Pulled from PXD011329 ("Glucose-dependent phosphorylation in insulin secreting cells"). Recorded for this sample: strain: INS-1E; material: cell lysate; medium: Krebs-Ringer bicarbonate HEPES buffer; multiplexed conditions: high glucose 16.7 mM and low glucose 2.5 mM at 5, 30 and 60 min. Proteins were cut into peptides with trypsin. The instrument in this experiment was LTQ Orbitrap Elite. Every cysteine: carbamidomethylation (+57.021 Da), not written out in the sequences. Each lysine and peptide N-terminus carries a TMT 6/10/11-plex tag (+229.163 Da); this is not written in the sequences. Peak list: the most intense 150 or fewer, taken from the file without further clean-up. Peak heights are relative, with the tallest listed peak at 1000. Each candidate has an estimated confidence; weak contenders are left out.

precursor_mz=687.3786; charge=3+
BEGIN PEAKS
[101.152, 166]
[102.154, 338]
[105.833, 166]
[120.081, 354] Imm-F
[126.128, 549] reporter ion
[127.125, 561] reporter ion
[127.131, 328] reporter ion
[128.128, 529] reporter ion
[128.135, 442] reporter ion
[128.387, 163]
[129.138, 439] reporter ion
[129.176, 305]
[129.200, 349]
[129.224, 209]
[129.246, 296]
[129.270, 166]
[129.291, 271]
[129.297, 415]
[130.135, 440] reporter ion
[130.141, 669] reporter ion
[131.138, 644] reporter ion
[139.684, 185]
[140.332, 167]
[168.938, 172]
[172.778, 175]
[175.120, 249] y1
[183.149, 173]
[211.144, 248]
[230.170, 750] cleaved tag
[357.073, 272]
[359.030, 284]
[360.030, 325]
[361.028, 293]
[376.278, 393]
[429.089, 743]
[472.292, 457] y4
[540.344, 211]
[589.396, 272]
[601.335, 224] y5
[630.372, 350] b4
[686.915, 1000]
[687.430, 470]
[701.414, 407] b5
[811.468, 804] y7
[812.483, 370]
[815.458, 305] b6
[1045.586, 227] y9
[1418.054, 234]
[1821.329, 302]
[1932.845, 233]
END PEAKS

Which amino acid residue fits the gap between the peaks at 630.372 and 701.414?
The gap amounts to 71.042; the matching residue is alanine (A) at residue mass 71.037.

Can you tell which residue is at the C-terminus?
Arginine, R.

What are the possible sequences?
SLAEANSLSFPLEPLSR
Match confidence: 99%

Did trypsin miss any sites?
No missed sites.